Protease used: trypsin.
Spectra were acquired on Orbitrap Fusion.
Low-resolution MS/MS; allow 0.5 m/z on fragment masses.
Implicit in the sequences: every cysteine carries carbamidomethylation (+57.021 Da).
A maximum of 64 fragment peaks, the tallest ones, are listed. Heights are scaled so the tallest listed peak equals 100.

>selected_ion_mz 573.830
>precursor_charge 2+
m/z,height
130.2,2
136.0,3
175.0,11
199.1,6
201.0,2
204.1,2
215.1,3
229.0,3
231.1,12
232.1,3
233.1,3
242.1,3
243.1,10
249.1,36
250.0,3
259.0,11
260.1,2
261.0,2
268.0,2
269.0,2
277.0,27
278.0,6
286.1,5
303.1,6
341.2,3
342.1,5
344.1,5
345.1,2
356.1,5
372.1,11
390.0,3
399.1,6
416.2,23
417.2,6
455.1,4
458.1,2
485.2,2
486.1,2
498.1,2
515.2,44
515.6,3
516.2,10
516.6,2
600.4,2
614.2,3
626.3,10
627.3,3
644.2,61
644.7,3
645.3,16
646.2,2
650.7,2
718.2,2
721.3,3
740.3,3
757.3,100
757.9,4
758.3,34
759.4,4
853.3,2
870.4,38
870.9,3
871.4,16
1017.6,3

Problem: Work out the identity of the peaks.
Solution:
175.0 → y1
249.1 → a2
259.0 → b2-H2O
277.0 → b2
286.1 → y2-NH3
303.1 → y2
372.1 → b3-H2O
390.0 → b3
399.1 → y3-NH3
416.2 → y3
417.2 → y3 isotope
485.2 → b4-H2O
515.2 → y4
614.2 → b5-H2O
626.3 → y5-H2O
644.2 → y5
740.3 → y6-NH3
757.3 → y6
870.4 → y7
1017.6 → y8

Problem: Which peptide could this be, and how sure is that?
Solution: {"EFILEVLQR": 0.99}

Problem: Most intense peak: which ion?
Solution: The ion at m/z 757.3 is y6, corresponding to the last 6 residues (LEVLQR), charge 1+.

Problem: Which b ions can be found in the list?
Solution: b2 and b3.

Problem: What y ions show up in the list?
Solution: y1, y2, y3, y4, y5, y6, y7 and y8.

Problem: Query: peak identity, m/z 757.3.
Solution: At m/z 757.3 the ion is y6, which denotes the last 6 residues (LEVLQR), charge 1+.